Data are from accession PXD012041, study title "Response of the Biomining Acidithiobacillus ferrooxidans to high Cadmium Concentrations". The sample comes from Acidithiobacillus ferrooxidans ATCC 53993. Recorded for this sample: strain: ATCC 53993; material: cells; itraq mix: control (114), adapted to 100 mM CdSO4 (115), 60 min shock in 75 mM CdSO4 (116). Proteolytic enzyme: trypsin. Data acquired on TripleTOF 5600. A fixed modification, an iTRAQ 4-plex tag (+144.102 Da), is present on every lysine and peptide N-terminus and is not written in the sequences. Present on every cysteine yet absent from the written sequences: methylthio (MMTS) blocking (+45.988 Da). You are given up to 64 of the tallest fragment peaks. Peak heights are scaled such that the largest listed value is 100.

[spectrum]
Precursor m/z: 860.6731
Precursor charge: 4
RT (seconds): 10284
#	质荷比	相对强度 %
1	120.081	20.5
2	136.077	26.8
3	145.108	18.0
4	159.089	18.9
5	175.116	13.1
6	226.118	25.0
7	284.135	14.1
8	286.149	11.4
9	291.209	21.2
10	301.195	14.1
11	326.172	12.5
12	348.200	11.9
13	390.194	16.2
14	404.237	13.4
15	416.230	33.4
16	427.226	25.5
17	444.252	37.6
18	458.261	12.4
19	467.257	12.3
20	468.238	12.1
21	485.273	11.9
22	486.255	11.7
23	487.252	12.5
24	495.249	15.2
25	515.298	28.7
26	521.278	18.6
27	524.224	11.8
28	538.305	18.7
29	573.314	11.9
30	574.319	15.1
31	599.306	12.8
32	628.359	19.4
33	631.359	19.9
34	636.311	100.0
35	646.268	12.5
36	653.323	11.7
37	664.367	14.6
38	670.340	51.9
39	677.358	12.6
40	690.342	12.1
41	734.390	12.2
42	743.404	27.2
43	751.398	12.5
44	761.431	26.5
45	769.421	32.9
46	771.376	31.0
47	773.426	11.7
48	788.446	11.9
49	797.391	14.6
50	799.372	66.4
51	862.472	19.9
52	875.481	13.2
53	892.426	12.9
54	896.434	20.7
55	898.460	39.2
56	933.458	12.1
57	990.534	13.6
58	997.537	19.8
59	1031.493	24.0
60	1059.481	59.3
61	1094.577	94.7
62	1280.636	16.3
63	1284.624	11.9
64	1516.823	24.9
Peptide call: VGGYDYPYPQLQASTVYLWPVEVPEPATR (99%)
Modified residues: only the fixed ones | Calculated monoisotopic mass: 3438.7258 Da | Error: -18.2 ppm | Matched intensity: 57% | Bond coverage: 15 of 28 | Precursor neutral mass: 3438.663 Da
Identified fragments: 636.311 is b5 | 1094.577 is y10 | 799.372 is b6 | 1059.481 is b8 | 670.340 is y6 | 898.460 is y8 | 444.252 is y4 | 769.421 is y7 | 771.376 is a6 | 136.077 is immonium Y | 427.226 is y4-17 | 226.118 is int PQ | 1031.493 is a8 | 896.434 is b7 | 997.537 is y9 | 159.089 is immonium W | 521.278 is b4 | 145.108 is intact tag | 1280.636 is y11 | 301.195 is b2 | 175.116 is y1 | 326.172 is int PVE | 751.398 is y7-18 | 467.257 is int PQLQ | 1284.624 is b10 | 653.323 is y6-17